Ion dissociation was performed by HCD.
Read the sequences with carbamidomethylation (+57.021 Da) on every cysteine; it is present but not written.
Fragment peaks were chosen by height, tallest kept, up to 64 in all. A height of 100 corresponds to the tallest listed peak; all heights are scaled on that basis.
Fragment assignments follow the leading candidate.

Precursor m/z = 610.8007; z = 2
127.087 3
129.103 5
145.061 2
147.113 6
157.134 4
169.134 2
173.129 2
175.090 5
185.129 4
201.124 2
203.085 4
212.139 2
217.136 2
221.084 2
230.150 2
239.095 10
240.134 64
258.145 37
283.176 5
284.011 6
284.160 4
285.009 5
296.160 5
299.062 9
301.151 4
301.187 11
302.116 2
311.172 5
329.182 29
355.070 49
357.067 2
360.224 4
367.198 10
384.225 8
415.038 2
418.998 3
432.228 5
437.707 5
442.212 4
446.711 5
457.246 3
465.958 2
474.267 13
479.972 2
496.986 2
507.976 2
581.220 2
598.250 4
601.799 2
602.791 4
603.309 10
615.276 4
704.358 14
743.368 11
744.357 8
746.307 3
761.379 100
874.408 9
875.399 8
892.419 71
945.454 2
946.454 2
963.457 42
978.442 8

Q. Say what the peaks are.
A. 147.113 (y1 +K), 360.224 (y3 +NV), 474.267 (y4 +N), 603.309 (y5 +E), 704.358 (y6 +T), 761.379 (y7 +G), 892.419 (y8 +M), 446.711 (y8(2+)), 963.457 (y9 +A), 145.061 (b2 +GS), 258.145 (b3 +L), 329.182 (b4 +A), 129.103 (y1-H2O), 457.246 (y4-NH3), 743.368 (y7-H2O), 744.357 (y7-NH3), 874.408 (y8-H2O), 875.399 (y8-NH3), 437.707 (y8-H2O(2+)), 945.454 (y9-H2O), 240.134 (b3-H2O), 311.172 (b4-H2O), 442.212 (b5-H2O), 230.150 (a3), 301.187 (a4), 601.799 (parent-H2O(2+)), 157.134 (int(LA-CO)), 173.129 (int(SL-CO)), 175.090 (int(AM-CO)), 185.129 (int(LA)), 201.124 (int(SL)), 203.085 (int(AM)), 946.454 (y9-H2O+i)

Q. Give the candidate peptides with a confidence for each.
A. GSLAMGTENNVK
Estimated confidence: 99%

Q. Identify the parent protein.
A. Armadillo repeat-containing protein 8 (ARMC8, Q8IUR7), residues 88 to 99.